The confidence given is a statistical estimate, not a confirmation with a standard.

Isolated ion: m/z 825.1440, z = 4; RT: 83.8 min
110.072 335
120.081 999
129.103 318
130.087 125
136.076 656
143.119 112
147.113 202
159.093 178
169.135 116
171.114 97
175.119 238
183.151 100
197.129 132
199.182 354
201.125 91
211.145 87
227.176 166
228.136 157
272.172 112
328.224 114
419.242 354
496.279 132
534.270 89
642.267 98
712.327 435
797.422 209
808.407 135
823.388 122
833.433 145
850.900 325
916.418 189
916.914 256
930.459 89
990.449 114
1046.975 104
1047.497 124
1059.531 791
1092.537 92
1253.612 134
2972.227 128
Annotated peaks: 175.119 (y1) | 272.172 (y2) | 419.242 (y3) | 534.270 (y4) | 833.433 (y6) | 1059.531 (y8) | 1253.612 (y10) | 850.900 (y14²⁺) | 916.418 (y15²⁺) | 1046.975 (y17²⁺) | 227.176 (b2) | 328.224 (b3) | 1092.537 (b11) | 199.182 (a2) | 143.119 (int. GL-CO) | 171.114 (int. GL) | 228.136 (int. LN) | 110.072 (Imm-H) | 120.081 (Imm-F) | 136.076 (Imm-Y) | 159.093 (Imm-W) | 916.914 (y15²⁺+i)
Peptide: LITMGLGGEGYLNFMGNEFGHPEWIDFPR
Confidence: 90%
Lower-ranked matches: none
Molecular formula: C152H217N37O42S2
Theoretical neutral mass: 3296.5423 Da
Order not shown by the fragments: M4-Y11, N13-F14, G16-F19, G20-H21, P22-E23, W24-I25

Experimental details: The proteins were cleaved with trypsin. Fragment ions were generated by HCD.